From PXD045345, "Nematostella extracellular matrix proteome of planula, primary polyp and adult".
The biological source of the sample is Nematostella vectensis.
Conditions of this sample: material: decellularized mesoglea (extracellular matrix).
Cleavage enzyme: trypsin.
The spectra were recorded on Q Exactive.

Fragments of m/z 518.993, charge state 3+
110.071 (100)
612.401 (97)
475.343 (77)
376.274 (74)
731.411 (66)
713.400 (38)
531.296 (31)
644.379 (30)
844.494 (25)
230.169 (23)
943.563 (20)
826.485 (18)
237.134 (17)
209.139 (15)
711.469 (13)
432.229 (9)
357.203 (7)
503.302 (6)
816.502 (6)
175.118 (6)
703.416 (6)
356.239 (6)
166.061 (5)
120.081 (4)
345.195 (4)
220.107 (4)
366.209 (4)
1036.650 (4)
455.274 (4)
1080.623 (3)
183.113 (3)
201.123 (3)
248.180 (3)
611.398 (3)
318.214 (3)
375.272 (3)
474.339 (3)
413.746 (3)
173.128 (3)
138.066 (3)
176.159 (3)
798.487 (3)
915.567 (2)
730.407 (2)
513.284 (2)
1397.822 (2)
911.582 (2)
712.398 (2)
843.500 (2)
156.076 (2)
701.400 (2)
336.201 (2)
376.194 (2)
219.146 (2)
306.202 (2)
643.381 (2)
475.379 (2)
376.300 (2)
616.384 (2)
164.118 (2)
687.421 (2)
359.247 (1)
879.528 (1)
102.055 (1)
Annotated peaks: H immonium (110.071); y3 (612.401); y2 (475.343); y1 (376.274); b5 (731.411); b5-H2O (713.400); b3 (531.296); b4 (644.379); b6 (844.494); whole tag (230.169); b7 (943.563); b6-H2O (826.485); int. VH (237.134); int. VH-CO (209.139); y4 (711.469); b2 (432.229); a3 (503.302); a6 (816.502); a5 (703.416); y4(2+) (356.239); b1 (345.195); b8 (1080.623); int. LS-H2O (183.113); int. LS (201.123); int. LS-CO (173.128); a7 (915.567); b3-H2O (513.284); y6 (911.582); int. VHV (336.201); a4 (616.384); y1-NH3 (359.247)
Candidate: [TMT6plex]-DSVLSIVHVK[TMT6plex] (confident)
Modified residues: a TMT 6/10/11-plex tag on the N-terminus and a TMT 6/10/11-plex tag on K10
Bonds covered: 9 of 9
Protein match: C-Jun-amino-terminal kinase-interacting protein 4 (NEMVEDRAFT_v1g87399, A7RNC5)
Residues: 812-821
Protein's organism: Nematostella vectensis
Order not shown by the fragments: none